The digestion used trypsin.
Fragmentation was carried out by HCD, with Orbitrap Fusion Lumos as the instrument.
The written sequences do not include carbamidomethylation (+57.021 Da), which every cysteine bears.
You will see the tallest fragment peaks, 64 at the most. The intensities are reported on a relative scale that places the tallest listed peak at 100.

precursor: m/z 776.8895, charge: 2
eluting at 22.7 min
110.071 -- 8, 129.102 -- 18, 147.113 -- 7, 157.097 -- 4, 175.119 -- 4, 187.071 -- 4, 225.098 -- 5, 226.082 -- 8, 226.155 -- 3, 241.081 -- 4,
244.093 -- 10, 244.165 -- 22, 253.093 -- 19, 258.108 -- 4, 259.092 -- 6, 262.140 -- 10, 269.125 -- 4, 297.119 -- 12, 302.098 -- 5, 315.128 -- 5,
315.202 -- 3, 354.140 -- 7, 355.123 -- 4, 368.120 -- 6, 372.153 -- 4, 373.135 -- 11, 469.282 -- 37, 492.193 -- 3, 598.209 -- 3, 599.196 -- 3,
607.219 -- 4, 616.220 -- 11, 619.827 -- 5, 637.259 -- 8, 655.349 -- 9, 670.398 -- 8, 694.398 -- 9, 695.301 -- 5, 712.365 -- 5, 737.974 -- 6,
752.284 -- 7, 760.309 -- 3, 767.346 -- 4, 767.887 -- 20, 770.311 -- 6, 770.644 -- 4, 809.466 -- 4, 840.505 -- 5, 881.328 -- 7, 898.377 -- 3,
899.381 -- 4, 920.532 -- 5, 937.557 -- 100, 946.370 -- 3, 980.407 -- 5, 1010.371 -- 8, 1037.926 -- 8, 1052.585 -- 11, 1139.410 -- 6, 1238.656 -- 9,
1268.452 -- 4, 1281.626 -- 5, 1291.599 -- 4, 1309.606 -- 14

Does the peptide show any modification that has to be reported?
No, there is none to report.

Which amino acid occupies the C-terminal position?
K (lysine).

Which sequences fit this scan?
ENAGEDPGLARQAPK
Confidence: near certain, 99%
Alternatives: none close

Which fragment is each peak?
129.102 [y1-H2O+], 147.113 [y1+], 187.071 [internal-GE], 226.082 [b2-H2O+], 226.155 [y2-H2O+], 244.093 [b2+], 244.165 [y2+], 258.108 [internal-AGE], 297.119 [b3-H2O+], 302.098 [internal-GED], 315.128 [b3+], 315.202 [y3+], 354.140 [b4-H2O+], 355.123 [b4-NH3+], 372.153 [b4+], 373.135 [internal-AGED], 469.282 [y9++], 598.209 [b6-H2O+], 599.196 [b6-NH3+], 616.220 [b6+], 619.827 [y12++], 655.349 [y13++], 670.398 [y6+], 712.365 [y14++], 752.284 [b8-H2O+], 767.887 [precursor-H2O++], 840.505 [y8+], 920.532 [y9-NH3+], 937.557 [y9+], 1052.585 [y10+], 1238.656 [y12+], 1291.599 [b13-H2O+], 1309.606 [b13+]

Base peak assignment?
Identity of m/z 937.557: y9+ - the last 9 residues (PGLARQAPK), charge 1+.